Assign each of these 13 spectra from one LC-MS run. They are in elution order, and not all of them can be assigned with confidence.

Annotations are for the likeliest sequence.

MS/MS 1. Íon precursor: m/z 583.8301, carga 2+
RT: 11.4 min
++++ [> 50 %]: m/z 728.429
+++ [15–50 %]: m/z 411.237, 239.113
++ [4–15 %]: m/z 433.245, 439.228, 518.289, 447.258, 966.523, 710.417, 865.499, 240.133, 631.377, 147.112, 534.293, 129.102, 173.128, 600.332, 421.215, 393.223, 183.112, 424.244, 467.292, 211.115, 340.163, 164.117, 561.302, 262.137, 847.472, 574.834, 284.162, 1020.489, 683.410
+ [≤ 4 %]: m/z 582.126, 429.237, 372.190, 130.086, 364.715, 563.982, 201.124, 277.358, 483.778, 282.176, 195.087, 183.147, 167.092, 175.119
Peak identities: 129.102 [y1-18], 130.086 [y1-17], 147.112 [y1], 173.128 [a2], 183.112 [b2-18], 201.124 [b2], 239.113 [TH internal], 262.137 [y2], 284.162 [b3-18], 340.163 [TTH internal], 364.715 [y6^2], 421.215 [b4-18], 424.244 [y7-18^2], 429.237 [y3-18], 433.245 [y7^2], 439.228 [b4], 447.258 [y3], 467.292 [PLAK[Carbamidomethyl] internal], 483.778 [y8^2], 518.289 [y4], 534.293 [y9^2], 574.834 [prec-18^2], 631.377 [y5], 710.417 [y6-18], 728.429 [y6], 847.472 [y7-18], 865.499 [y7], 966.523 [y8]
ID: VTTHPLAK[Carbamidomethyl]DK - 75%; alternatively other - 25%

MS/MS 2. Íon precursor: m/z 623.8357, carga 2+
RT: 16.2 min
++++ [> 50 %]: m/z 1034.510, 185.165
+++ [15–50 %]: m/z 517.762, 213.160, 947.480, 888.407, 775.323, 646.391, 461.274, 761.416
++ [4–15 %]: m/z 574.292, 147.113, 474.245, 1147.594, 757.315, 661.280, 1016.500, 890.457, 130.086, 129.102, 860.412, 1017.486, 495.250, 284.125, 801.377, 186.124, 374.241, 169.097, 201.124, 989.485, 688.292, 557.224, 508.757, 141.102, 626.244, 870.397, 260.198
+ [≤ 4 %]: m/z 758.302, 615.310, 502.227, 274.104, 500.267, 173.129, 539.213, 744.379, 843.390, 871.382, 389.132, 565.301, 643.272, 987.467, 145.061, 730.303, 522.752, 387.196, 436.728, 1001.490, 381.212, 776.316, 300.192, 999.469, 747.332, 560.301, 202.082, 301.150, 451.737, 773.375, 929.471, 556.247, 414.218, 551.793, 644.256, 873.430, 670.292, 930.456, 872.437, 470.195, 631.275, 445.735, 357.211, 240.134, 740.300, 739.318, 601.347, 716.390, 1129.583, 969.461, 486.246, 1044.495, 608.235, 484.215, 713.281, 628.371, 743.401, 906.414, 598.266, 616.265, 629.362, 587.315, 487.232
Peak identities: 129.102 [y1-18], 130.086 [y1-17], 145.061 [SG internal], 147.113 [y1], 173.129 [LS-28 internal], 185.165 [a2], 201.124 [LS internal], 202.082 [SN internal], 213.160 [b2], 260.198 [y2], 274.104 [SGE internal], 300.192 [b3], 301.150 [DK[Carbamidomethyl] internal], 357.211 [b4], 374.241 [y3], 381.212 [y6^2], 387.196 [K[Carbamidomethyl]SN internal], 389.132 [SGED internal], 436.728 [y7-18^2], 445.735 [y7^2], 461.274 [y4], 474.245 [y8^2], 502.227 [DK[Carbamidomethyl]SN internal], 508.757 [y9-18^2], 517.762 [y9^2], 565.301 [y10-18^2], 628.371 [y5-18], 629.362 [y5-17], 646.391 [y5], 743.401 [y6-18], 744.379 [y6-17], 761.416 [y6], 872.437 [y7-18], 873.430 [b8], 890.457 [y7], 929.471 [y8-18], 930.456 [y8-17], 947.480 [y8], 969.461 [b9-18], 987.467 [b9], 1016.500 [y9-18], 1017.486 [y9-17], 1034.510 [y9], 1129.583 [y10-18], 1147.594 [y10]
ID: VLSGEDK[Carbamidomethyl]SNIK - 75%; alternatively other - 25%

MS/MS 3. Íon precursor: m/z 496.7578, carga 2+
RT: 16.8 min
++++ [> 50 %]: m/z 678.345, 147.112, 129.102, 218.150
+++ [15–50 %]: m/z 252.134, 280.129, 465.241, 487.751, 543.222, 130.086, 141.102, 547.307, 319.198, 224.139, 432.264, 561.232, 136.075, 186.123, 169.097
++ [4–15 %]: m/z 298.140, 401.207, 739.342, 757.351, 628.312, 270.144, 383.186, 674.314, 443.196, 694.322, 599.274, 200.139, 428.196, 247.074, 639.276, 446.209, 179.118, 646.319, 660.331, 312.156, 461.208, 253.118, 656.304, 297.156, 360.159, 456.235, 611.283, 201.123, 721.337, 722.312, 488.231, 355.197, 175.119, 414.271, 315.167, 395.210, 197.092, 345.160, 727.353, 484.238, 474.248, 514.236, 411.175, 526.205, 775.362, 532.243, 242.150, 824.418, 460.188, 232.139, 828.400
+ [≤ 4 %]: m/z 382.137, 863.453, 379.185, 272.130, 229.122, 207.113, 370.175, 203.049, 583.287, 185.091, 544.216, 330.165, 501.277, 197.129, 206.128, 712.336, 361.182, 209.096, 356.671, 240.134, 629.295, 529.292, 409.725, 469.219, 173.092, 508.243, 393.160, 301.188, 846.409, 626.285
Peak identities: 129.102 [y1-18], 130.086 [y1-17], 147.112 [y1], 173.092 [TA internal], 200.139 [y2-18], 201.123 [y2-17], 218.150 [y2], 247.074 [MD internal], 297.156 [b2-18], 298.140 [b2-17], 301.188 [y3-18], 312.156 [DLT-18 internal], 315.167 [b2], 319.198 [y3], 330.165 [DLT internal], 360.159 [MDL internal], 379.185 [b6-18^2], 414.271 [y4-18], 428.196 [b3-18], 446.209 [b3], 461.208 [MDLT internal], 487.751 [prec-18^2], 529.292 [y5-18], 543.222 [b4-18], 544.216 [b4-17], 547.307 [y5], 561.232 [b4], 646.319 [a5], 656.304 [b5-18], 660.331 [y6-18], 674.314 [b5], 678.345 [y6], 757.351 [b6-18], 775.362 [b6], 828.400 [b7-18], 846.409 [b7], 863.453 [y7]
ID: EK[Carbamidomethyl]MDLTAK - 70%; alternatively other - 30%

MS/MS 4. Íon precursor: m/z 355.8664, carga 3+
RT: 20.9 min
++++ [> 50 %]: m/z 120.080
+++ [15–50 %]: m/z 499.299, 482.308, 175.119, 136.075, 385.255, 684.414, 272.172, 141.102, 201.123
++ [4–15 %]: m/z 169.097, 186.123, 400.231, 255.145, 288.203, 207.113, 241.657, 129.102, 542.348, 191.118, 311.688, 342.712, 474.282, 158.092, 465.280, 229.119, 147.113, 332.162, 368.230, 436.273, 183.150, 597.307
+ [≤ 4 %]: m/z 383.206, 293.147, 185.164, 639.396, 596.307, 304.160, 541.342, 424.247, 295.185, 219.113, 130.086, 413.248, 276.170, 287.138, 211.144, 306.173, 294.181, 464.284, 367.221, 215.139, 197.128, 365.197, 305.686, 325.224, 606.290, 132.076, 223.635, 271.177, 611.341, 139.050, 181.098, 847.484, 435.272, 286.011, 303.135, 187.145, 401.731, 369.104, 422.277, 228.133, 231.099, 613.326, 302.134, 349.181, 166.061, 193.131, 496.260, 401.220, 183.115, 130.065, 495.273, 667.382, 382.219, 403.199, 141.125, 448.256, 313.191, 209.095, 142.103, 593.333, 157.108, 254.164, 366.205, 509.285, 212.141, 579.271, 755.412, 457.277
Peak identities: 120.080 [imm(F)], 136.075 [imm(Y)], 157.108 [y1-18], 158.092 [y1-17], 175.119 [y1], 191.118 [a2], 219.113 [b2], 228.133 [VQ internal], 254.164 [y2-18], 255.145 [y2-17], 272.172 [y2], 342.712 [y5^2], 382.219 [y3-18], 383.206 [y3-17], 400.231 [y3], 413.248 [K[Carbamidomethyl]VQ internal], 424.247 [y6^2], 448.256 [YK[Carbamidomethyl]V internal], 499.299 [y4], 684.414 [y5], 847.484 [y6]
ID: FAYK[Carbamidomethyl]VQPR - 90%
Mass error: +0.6 ppm | Share of listed intensity explained: 47% | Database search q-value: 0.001 | Taxon: Mus musculus

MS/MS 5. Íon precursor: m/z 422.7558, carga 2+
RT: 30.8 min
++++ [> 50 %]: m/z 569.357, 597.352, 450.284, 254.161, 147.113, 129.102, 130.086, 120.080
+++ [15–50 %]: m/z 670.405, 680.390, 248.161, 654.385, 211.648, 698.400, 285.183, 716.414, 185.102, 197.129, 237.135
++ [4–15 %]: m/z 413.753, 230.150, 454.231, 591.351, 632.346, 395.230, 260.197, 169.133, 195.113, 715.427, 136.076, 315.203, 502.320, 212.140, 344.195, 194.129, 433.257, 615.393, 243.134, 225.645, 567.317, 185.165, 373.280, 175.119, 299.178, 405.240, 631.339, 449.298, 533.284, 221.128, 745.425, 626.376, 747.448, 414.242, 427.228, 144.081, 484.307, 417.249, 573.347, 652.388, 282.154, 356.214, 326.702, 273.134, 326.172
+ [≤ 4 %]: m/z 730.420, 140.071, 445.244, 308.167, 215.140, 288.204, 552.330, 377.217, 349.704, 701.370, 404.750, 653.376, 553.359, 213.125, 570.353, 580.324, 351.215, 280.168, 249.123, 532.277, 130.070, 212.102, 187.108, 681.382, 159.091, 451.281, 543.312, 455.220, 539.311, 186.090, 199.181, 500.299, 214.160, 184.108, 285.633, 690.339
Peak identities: 120.080 [imm(F)], 129.102 [y1-18], 130.086 [y1-17], 147.113 [y1], 169.133 [PV-28 internal], 197.129 [PV internal], 221.128 [FT-28 internal], 225.645 [b4^2], 230.150 [y2-18], 237.135 [b2-17], 248.161 [y2], 249.123 [FT internal], 254.161 [b2], 299.178 [b5^2], 344.195 [PVF internal], 349.704 [b6^2], 351.215 [b3], 377.217 [y3-18], 395.230 [y3], 413.753 [prec-18^2], 414.242 [prec-17^2], 433.257 [b4-17], 445.244 [PVFT internal], 450.284 [b4], 500.299 [RPVF internal], 569.357 [a5], 580.324 [b5-17], 591.351 [y5], 597.352 [b5], 670.405 [a6], 680.390 [b6-18], 698.400 [b6], 730.420 [y6-17], 747.448 [y6]
ID: PRPVFTK - 99%
Mass error: +0.4 ppm | Share of listed intensity explained: 69% | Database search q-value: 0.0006 | Taxon: Mus musculus

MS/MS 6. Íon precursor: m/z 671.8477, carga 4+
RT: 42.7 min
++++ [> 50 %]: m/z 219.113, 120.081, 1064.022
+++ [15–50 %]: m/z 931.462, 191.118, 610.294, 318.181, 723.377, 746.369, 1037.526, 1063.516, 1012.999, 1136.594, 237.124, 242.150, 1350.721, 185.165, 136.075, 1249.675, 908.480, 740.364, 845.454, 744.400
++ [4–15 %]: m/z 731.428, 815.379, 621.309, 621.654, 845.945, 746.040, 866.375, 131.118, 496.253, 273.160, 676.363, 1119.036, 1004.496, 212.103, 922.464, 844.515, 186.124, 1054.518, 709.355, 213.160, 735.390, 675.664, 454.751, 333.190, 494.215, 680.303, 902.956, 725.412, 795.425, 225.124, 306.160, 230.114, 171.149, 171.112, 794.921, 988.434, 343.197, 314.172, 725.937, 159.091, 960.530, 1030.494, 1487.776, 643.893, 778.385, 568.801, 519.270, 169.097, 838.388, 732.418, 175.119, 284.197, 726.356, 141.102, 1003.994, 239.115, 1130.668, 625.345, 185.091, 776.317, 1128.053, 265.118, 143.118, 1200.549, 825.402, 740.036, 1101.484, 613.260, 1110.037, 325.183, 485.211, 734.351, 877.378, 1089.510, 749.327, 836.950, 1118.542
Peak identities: 120.081 [imm(F)], 136.075 [imm(Y)], 143.118 [AV-28 internal], 171.112 [AV internal], 175.119 [y1], 185.165 [VL-28 internal], 191.118 [a2], 212.103 [QT-18 internal], 213.160 [VL internal], 219.113 [b2], 230.114 [QT internal], 237.124 [TY-28 internal], 239.115 [TH internal], 242.150 [LQ internal], 265.118 [TY internal], 284.197 [AVL internal], 318.181 [b3], 325.183 [LQT-18 internal], 333.190 [y3], 343.197 [LQT internal], 454.751 [y7^2], 496.253 [y4], 519.270 [y8^2], 568.801 [y9^2], 610.294 [y5], 621.309 [y16^3], 625.345 [y10^2], 675.664 [y17^3], 709.355 [y18^3], 723.377 [y6], 735.390 [y12-18^2], 744.400 [y12^2], 794.921 [y13^2], 795.425 [y13^2 13C], 836.950 [y14-17^2], 845.454 [y14^2], 902.956 [y15^2], 908.480 [y7], 922.464 [y16-18^2], 931.462 [y16^2], 1003.994 [y17-18^2], 1004.496 [y17-17^2], 1012.999 [y17^2], 1037.526 [y8], 1054.518 [y18-18^2], 1063.516 [y18^2], 1064.022 [y18^2 13C], 1118.542 [y19-18^2], 1119.036 [y19-17^2], 1136.594 [y9], 1249.675 [y10], 1350.721 [y11], 1487.776 [y12]
ID: FAVLQTYGDTTHTLVEK[Carbamidomethyl]INYTGR - 90%
Mass error: +0.4 ppm | Share of listed intensity explained: 72% | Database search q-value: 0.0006 | Taxon: Mus musculus

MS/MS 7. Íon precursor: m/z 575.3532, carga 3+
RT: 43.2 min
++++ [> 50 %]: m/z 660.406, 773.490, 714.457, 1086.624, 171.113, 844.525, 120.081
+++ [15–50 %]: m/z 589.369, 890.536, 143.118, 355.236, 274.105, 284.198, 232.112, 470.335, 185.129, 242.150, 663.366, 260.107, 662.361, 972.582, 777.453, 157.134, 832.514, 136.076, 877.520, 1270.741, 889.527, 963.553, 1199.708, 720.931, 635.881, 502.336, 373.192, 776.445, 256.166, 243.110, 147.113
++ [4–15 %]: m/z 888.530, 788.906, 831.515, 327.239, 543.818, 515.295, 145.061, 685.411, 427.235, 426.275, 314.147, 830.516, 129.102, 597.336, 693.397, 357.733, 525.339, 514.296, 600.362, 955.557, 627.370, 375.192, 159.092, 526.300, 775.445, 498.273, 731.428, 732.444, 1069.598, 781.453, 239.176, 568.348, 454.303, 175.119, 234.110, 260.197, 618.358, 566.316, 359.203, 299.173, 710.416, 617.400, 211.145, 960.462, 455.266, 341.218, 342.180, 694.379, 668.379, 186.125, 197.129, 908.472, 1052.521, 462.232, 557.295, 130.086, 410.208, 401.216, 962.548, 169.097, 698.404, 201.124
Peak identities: 129.102 [y1-18], 130.086 [y1-17], 143.118 [a2], 147.113 [y1], 171.113 [b2], 242.150 [AVA internal], 256.166 [AIA internal], 260.197 [y2], 284.198 [b3], 299.173 [AIN internal], 314.147 [NQA internal], 327.239 [a4], 355.236 [b4], 401.216 [ASGK[Carbamidomethyl] internal], 454.303 [b5], 502.336 [y4], 525.339 [b6], 543.818 [y10^2], 589.369 [y5], 600.362 [y11^2], 627.370 [y12-17^2], 635.881 [y12^2], 660.406 [y6], 685.411 [y13^2], 720.931 [y14^2], 773.490 [y7], 844.525 [y8], 955.557 [y9-17], 972.582 [y9], 1069.598 [y10-17], 1086.624 [y10], 1199.708 [y11], 1270.741 [y12]
ID: VAIAVAINQAIASGK[Carbamidomethyl]IK - 75%; alternatively other - 25%

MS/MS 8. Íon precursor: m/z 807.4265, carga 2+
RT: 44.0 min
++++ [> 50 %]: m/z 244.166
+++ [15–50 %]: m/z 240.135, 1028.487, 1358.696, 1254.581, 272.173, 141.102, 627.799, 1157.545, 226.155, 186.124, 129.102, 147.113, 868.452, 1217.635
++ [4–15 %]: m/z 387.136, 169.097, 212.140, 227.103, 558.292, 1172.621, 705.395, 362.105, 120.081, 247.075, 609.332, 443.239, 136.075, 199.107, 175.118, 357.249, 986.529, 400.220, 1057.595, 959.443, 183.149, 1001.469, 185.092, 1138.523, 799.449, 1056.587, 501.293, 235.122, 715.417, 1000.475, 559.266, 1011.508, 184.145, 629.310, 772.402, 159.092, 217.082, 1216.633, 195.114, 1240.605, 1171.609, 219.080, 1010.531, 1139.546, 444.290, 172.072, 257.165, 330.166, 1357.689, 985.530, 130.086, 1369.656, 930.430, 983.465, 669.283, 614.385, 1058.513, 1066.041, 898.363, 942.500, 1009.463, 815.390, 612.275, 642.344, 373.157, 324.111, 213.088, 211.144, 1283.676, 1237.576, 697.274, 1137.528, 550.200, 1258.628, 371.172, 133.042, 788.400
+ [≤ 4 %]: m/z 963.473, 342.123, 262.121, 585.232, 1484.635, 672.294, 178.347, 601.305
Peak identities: 129.102 [y1-18], 130.086 [y1-17], 147.113 [y1], 159.092 [imm(W)], 226.155 [y2-18], 240.135 [b2-17], 244.166 [y2], 257.165 [b2], 357.249 [y3], 443.239 [b3], 444.290 [y4], 612.275 [b5-17], 614.385 [y6], 629.310 [b5], 815.390 [b6], 985.530 [y9], 1000.475 [b8], 1056.587 [y10], 1057.595 [y10 13C], 1171.609 [y11], 1357.689 [y12]
ID: AK[Carbamidomethyl]WDAWNALGSLPK - 60%; alternatively [Carbamidomethyl]-AKWDAWNALGSLPK - 15%; alternatively other - 25%
Too few site-determining ions to place the modification firmly.

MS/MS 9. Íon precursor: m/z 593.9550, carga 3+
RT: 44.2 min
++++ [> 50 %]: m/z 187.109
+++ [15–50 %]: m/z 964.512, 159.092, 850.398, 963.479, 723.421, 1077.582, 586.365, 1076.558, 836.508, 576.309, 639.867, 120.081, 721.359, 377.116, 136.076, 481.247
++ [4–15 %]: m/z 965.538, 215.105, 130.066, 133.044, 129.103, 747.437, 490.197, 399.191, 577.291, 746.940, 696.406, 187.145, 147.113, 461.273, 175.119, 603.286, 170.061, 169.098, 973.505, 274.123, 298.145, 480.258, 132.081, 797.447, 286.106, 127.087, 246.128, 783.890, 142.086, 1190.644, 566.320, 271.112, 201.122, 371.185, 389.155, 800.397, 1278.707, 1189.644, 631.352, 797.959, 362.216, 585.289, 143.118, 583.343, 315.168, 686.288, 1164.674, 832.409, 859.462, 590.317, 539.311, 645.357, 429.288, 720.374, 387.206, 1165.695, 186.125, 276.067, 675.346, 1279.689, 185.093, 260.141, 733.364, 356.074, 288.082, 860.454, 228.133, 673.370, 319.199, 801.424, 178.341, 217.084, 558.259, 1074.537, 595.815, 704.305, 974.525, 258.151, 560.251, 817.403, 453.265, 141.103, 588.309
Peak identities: 129.103 [y1-18], 130.066 [y2-17^2], 133.044 [imm(C(cam))], 147.113 [y1], 187.109 [a2], 215.105 [b2], 298.145 [b3-18], 377.116 [TDC[Carbamidomethyl] internal], 387.206 [C[Carbamidomethyl]LL internal], 461.273 [y3], 490.197 [TDC[Carbamidomethyl]L internal], 590.317 [y4], 675.346 [y10^2], 686.288 [b6-18], 704.305 [b6], 721.359 [y5], 850.398 [y6], 963.479 [y7], 1076.558 [y8], 1189.644 [y9], 1190.644 [y9 13C]
ID: DVTDC[Carbamidomethyl]LLIEMEK[Carbamidomethyl]EK - 65%; alternatively DVTDC[Carbamidomethyl]LLIEMEKE[Carbamidomethyl]K - 5%; alternatively other - 30%
Too few site-determining ions to place the modification firmly.

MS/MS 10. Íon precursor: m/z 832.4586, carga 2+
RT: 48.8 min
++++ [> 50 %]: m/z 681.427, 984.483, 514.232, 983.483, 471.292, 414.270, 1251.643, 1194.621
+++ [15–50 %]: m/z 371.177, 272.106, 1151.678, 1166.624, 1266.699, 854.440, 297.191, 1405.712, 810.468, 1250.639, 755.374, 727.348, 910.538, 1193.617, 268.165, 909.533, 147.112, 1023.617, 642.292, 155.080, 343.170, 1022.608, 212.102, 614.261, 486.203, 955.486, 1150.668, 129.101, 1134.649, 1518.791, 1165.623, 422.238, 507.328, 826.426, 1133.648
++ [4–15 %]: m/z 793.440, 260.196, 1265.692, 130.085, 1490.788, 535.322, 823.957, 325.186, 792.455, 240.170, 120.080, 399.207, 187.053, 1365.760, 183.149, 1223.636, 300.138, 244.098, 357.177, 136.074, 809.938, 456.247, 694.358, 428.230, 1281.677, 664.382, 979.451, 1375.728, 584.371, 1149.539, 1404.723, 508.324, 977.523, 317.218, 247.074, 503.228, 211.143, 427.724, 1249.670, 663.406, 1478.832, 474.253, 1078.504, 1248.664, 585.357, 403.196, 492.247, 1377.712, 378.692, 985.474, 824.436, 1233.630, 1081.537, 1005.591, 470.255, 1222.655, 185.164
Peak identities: none
ID: no reliable match

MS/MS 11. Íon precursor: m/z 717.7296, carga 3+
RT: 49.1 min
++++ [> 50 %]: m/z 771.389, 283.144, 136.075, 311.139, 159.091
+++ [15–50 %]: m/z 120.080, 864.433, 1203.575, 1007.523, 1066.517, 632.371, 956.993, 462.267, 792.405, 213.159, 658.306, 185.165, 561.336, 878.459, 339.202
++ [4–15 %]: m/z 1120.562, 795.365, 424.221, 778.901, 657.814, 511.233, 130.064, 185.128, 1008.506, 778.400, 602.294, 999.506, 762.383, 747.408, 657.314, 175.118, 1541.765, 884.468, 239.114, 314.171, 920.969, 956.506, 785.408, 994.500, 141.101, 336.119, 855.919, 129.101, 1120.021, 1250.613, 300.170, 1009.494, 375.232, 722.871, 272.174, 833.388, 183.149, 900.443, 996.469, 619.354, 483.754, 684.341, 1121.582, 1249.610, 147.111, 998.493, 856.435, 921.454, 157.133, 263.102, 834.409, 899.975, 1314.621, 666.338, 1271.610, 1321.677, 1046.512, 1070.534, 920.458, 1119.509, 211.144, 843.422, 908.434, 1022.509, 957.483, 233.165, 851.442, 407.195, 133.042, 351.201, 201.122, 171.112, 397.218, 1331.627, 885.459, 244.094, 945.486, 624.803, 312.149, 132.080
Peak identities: none
ID: unassigned

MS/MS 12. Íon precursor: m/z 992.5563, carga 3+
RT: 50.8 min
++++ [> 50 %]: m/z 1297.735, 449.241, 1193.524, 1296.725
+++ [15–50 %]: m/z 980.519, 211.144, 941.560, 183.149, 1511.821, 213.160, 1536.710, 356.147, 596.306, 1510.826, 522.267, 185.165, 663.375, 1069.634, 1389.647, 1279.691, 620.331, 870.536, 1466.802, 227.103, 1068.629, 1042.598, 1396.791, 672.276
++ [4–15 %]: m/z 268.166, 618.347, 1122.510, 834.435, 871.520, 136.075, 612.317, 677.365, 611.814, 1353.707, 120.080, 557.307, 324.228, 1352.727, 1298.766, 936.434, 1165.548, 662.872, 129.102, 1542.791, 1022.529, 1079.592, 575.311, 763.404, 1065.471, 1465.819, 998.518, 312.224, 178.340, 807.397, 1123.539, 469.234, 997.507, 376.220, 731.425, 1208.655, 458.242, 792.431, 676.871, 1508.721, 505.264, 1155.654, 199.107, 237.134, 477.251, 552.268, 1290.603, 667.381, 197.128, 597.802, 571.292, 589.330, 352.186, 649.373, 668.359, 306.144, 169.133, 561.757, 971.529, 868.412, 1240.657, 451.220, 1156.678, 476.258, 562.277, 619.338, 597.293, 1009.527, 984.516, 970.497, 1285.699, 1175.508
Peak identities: 129.102 [y1-18], 136.075 [imm(Y)], 185.165 [a2], 213.160 [b2], 312.224 [b3], 324.228 [LLP internal], 356.147 [PEE internal], 376.220 [y3], 505.264 [y4], 611.814 [b11-17^2], 612.317 [b11-17^2 13C], 618.347 [y5], 620.331 [b11^2], 668.359 [b12-17^2], 676.871 [b12^2], 731.425 [y6], 763.404 [b7], 834.435 [b8], 941.560 [y8], 997.507 [b9], 998.518 [b9 13C], 1009.527 [b18-17^2], 1042.598 [y9], 1155.654 [y20-18^2], 1352.727 [b12], 1465.819 [b13], 1510.826 [y13], 1511.821 [y13 13C]
ID: VLVAQHDAYK[Carbamidomethyl]GLLPEELTPLILETQK - 70%; alternatively other - 30%

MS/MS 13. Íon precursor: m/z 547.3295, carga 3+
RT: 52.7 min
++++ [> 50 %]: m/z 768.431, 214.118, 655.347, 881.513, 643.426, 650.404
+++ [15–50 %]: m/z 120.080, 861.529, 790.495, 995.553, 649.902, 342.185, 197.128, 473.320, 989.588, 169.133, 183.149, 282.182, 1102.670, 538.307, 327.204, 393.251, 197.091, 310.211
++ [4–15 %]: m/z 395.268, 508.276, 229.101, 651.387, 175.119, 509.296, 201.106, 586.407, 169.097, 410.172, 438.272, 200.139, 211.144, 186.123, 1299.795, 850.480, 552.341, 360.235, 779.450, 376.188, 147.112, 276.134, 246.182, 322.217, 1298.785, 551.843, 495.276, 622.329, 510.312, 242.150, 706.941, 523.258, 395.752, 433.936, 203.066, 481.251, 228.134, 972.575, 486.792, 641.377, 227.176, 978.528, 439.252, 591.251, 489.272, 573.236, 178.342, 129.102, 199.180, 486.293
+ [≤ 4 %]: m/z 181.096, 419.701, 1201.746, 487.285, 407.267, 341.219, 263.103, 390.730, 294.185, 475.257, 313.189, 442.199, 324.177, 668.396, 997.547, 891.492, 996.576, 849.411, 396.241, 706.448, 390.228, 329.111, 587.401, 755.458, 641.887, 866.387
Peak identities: 120.080 [imm(F)], 175.119 [y1], 201.106 [a2], 229.101 [b2], 276.134 [AFG internal], 310.211 [IPV internal], 313.189 [IQA internal], 322.217 [y5^2], 324.177 [b3-18], 341.219 [VIQ internal], 342.185 [b3], 360.235 [y2], 395.752 [y6^2], 407.267 [PIPV internal], 438.272 [PVIQ internal], 473.320 [y3], 486.792 [y8-17^2], 510.312 [a5], 538.307 [b5], 551.843 [y9^2], 552.341 [y9^2 13C], 586.407 [y4], 641.377 [y11-17^2], 643.426 [y5], 649.902 [y11^2], 650.404 [y11^2 13C], 651.387 [b6], 706.448 [y12^2], 779.450 [b7], 790.495 [y6], 850.480 [b8], 861.529 [y7], 972.575 [y8-17], 989.588 [y8], 997.547 [b9], 1102.670 [y9], 1201.746 [y10], 1298.785 [y11], 1299.795 [y11 13C]
ID: MPIPVIQAFGILK[Carbamidomethyl]R - 90%
Mass error: +1.4 ppm | Share of listed intensity explained: 45% | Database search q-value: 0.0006 | Taxon: Mus musculus

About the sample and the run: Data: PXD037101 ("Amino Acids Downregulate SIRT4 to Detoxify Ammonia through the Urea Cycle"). Source organism: Mus musculus. Conditions of this sample: material: liver; extract: carbamyl-lysine peptide immunoenrichment. Digestion of the proteins employed trypsin. Which instrument and fragmentation? Orbitrap Fusion Lumos and HCD.